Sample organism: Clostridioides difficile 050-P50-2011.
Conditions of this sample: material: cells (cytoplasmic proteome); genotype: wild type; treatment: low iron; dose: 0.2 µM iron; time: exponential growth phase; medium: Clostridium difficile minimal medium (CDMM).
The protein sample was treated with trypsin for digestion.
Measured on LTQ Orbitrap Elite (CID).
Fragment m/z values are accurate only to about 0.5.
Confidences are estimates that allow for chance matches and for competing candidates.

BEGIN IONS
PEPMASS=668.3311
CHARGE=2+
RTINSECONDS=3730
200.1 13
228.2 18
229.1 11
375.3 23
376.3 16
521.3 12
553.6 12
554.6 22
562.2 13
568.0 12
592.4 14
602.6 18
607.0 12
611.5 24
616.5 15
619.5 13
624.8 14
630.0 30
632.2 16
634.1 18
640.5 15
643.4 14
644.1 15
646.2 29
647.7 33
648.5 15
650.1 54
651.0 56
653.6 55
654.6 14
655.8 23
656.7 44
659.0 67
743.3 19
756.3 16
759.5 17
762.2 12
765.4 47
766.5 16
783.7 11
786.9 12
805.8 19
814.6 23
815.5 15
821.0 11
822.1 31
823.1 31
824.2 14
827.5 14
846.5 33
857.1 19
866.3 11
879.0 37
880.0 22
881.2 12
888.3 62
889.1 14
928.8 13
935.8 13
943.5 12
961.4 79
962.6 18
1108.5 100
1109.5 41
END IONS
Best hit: NLFDSEDNIIR
Confidence: almost certain
Alternatives: none close
Calculated monoisotopic mass: 1334.6466 Da | Explained intensity: 27% | Bond coverage: 5 of 10 | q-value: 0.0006 | Observed mass: 1334.648 Da | Residues the ladder does not order: E6-R11
Annotation:
| m/z | ion |
|---|---|
| 200.1 | a2 |
| 228.2 | b2 |
| 375.3 | b3 |
| 611.5 | y10(2+) |
| 659.0 | parent-18(2+) |
| 759.5 | y6 |
| 846.5 | y7 |
| 961.4 | y8 |
| 1108.5 | y9 |
| 1109.5 | y9+i |